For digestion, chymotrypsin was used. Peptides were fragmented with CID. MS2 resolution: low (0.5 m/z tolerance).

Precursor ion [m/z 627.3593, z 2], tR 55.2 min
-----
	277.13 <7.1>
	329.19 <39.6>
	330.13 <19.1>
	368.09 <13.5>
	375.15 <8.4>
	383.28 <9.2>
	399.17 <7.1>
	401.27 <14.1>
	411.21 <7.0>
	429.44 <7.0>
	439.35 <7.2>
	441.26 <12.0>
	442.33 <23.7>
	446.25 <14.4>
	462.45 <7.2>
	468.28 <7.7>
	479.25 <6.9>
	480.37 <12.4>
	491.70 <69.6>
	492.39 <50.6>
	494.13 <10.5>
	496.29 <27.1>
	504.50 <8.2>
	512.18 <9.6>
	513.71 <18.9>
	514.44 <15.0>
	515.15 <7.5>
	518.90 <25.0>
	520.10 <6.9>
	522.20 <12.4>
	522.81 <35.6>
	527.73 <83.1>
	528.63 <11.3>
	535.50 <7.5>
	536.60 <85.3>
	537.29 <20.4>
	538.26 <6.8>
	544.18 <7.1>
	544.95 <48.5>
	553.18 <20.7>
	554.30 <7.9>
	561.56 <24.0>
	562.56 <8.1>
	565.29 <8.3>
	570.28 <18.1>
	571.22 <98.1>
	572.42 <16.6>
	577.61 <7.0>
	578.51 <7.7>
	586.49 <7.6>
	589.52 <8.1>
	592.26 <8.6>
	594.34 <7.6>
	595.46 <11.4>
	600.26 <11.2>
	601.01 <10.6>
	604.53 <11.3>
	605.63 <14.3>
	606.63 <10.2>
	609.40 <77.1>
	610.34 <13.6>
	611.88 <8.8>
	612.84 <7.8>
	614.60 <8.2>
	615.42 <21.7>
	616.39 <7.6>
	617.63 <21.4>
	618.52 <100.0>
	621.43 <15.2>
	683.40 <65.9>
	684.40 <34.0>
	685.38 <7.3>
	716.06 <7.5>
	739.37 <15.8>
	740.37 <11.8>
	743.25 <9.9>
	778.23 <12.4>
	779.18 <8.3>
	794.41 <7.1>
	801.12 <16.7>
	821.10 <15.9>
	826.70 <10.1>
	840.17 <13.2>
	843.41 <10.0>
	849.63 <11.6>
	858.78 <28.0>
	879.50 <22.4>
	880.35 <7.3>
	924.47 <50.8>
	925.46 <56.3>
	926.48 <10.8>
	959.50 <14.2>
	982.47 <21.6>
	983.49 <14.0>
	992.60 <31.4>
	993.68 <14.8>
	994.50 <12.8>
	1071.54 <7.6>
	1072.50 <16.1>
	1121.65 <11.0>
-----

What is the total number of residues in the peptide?
A total of 11 residues.

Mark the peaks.
375.15 = y3, 442.33 = b4, 570.28 = b5, 571.22 = y5, 618.52 = parent-H2O^2, 683.40 = b6, 684.40 = y6, 685.38 = y6 13C, 794.41 = y7-H2O, 879.50 = b8, 880.35 = b8 13C, 992.60 = b9, 993.68 = b9 13C, 1121.65 = b10

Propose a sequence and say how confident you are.
LKEAQLPVIEN (confidence 99%)

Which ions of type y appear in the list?
y3, y5 and y6.